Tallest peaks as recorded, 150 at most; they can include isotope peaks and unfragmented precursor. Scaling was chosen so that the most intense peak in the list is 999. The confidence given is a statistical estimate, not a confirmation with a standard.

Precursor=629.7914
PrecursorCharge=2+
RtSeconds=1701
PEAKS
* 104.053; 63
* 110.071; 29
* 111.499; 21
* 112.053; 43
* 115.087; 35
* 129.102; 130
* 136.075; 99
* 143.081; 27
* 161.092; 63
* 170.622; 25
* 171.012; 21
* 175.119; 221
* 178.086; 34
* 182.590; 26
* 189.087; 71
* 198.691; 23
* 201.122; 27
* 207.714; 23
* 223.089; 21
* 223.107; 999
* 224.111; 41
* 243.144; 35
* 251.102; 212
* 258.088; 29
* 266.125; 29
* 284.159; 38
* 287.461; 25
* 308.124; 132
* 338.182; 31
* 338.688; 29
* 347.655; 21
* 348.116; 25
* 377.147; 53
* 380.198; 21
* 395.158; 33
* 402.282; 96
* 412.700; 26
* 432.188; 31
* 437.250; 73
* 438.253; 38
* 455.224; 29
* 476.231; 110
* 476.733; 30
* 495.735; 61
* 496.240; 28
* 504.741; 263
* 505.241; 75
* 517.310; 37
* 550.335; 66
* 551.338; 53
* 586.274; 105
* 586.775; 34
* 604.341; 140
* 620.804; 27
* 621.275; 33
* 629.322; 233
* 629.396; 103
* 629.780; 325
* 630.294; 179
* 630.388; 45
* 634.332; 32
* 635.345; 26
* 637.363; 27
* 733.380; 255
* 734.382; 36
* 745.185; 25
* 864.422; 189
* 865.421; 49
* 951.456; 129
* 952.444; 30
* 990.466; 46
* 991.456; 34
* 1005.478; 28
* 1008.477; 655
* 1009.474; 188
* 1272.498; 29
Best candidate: SYGSMESDVKR
Probability: 99%
Other possibilities: none found
Modifications: none
Calculated mass: 1257.5660 Da
Protein's organism: Marchantia polymorpha
Residues whose order the peaks leave open: V9-K10
Ions assigned: 104.053 [M immonium], 136.075 [Y immonium], 175.119 [y1], 223.107 [a2], 224.111 [a2 M+1], 251.102 [b2], 308.124 [b3], 377.147 [b4-H2O], 395.158 [b4], 402.282 [y3], 476.231 [y8++], 476.733 [y8++ M+1], 495.735 [y9-H2O++], 496.240 [y9-H2O++ M+1], 504.741 [y9++], 505.241 [y9++ M+1], 517.310 [y4], 586.274 [y10++], 586.775 [y10++ M+1], 604.341 [y5], 621.275 [prec-NH3++], 733.380 [y6], 734.382 [y6 M+1], 864.422 [y7], 865.421 [y7 M+1], 951.456 [y8], 990.466 [y9-H2O], 991.456 [y9-NH3], 1008.477 [y9], 1009.474 [y9 M+1]

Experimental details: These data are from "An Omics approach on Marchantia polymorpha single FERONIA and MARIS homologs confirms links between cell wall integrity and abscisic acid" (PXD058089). The sample is from Marchantia polymorpha. Recorded for this sample: run type: fraction series; material: thallus with rhizoids; pooled conditions: Tak-1, Tak-2, Mpfer-1, Mpmri-1; extract: strong cation exchange fractionation; fraction: SCX fraction 8. The protease here was trypsin. Acquisition: HCD on Q Exactive Plus.